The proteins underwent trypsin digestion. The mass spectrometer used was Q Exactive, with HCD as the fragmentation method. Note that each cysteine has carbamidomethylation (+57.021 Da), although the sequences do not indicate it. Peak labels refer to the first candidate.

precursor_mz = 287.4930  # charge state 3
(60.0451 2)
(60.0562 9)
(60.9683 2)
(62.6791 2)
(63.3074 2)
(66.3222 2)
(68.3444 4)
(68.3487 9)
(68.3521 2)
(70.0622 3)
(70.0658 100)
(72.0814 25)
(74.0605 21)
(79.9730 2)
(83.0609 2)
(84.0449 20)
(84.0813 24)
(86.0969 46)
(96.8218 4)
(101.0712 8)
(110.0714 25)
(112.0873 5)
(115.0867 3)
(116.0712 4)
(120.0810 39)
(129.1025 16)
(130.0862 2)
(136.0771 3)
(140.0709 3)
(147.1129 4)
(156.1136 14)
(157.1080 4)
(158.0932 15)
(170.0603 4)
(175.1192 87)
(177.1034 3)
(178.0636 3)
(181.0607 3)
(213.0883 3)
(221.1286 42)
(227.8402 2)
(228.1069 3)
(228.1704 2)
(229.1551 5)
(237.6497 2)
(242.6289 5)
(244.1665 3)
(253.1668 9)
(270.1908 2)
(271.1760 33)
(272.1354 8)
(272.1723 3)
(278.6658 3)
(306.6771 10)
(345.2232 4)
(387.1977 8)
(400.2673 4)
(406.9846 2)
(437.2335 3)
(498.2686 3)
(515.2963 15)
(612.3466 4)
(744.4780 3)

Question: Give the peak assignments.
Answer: P immonium (70.0658); y_1²⁺ (74.0605); K-NH3 immonium (84.0813); R-NH3 immonium (112.0873); F immonium (120.0810); y_1-H2O (129.1025); y_1-NH3 (130.0862); y_1 (147.1129); a_2 (221.1286); y_2 (244.1665); y_5²⁺ (306.6771); y_3 (400.2673); y_4-NH3 (498.2686); y_4 (515.2963); y_5 (612.3466)

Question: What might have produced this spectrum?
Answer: TFPDRPK
Certainty: firm